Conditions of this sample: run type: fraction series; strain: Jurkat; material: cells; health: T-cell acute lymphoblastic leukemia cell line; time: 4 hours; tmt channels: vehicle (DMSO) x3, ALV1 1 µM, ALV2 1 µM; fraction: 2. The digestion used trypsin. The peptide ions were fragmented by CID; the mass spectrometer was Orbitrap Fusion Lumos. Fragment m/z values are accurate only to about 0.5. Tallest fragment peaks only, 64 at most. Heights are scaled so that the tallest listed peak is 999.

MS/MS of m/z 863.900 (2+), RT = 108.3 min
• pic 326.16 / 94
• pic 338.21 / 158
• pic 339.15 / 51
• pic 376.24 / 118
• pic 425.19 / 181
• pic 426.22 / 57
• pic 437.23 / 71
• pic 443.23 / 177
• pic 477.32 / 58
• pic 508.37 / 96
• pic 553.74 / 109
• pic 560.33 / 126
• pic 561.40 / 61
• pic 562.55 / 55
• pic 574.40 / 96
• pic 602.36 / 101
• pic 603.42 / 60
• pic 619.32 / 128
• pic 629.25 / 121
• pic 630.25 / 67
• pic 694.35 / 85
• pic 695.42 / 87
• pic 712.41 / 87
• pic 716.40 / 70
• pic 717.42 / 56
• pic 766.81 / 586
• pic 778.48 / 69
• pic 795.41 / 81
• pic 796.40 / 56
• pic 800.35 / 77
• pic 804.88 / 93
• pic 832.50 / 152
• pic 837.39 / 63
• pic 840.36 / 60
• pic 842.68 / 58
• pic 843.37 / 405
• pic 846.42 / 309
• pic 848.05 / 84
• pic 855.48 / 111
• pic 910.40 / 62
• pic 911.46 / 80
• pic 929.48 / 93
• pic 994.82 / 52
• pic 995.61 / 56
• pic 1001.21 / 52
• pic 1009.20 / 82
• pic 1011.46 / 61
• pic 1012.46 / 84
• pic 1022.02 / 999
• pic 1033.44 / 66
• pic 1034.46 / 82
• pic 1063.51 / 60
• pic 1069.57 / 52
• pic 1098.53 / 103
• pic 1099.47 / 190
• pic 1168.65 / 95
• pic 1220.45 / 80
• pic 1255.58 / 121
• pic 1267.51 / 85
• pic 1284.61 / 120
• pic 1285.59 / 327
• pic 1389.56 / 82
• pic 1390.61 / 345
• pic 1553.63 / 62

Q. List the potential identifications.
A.
1) [+42.0106]-AETVWSTDTGEAVYR	99%

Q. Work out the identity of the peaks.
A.
326.16 → b3-H2O
338.21 → y2
425.19 → b4-H2O
437.23 → y3
443.23 → b4
508.37 → y4
619.32 → y5-H2O
629.25 → b5
694.35 → y6
716.40 → b6
778.48 → y7-NH3
795.41 → y7
800.35 → b7-NH3
910.40 → y8
1011.46 → y9
1033.44 → b9
1098.53 → y10
1267.51 → y11-NH3
1284.61 → y11
1389.56 → b13